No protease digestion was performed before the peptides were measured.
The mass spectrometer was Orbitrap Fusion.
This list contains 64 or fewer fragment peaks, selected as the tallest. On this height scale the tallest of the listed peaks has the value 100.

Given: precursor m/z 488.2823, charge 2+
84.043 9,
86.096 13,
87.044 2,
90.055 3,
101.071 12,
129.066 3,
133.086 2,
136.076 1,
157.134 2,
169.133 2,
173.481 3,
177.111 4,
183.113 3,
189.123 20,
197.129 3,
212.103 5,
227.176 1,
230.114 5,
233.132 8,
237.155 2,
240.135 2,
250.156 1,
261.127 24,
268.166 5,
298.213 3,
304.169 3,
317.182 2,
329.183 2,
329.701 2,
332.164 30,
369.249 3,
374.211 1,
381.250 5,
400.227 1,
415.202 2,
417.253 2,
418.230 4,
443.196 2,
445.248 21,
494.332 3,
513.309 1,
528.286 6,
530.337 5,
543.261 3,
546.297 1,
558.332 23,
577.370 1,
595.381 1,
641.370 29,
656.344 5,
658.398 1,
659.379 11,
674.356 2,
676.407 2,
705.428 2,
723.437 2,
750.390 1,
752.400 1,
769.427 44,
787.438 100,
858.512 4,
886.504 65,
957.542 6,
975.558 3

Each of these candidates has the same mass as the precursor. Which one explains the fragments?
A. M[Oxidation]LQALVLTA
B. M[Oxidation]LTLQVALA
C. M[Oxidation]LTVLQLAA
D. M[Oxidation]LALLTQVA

Final answer: D, M[Oxidation]LALLTQVA. How many b and y ions does each candidate match? 3 for A, 3 for B, 3 for C and 11 for D.

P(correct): 0.99
Assigned peaks: 90.055: y1; 189.123: y2; 317.182: y3; 418.230: y4; 261.127: b2; 332.164: b3; 445.248: b4; 558.332: b5; 659.379: b6; 787.438: b7; 886.504: b8; 197.129: b2-CH4SO; 268.166: b3-CH4SO; 381.250: b4-CH4SO; 494.332: b5-CH4SO; 595.381: b6-CH4SO; 641.370: b6-H2O; 723.437: b7-CH4SO; 769.427: b7-H2O; 233.132: a2; 304.169: a3; 417.253: a4; 530.337: a5; 858.512: a8; 975.558: precursor; 212.103: TQ-H2O internal; 227.176: LL internal; 230.114: TQ internal; 298.213: LAL internal; 329.183: TQV internal; 86.096: imm. L/I; 101.071: imm. Q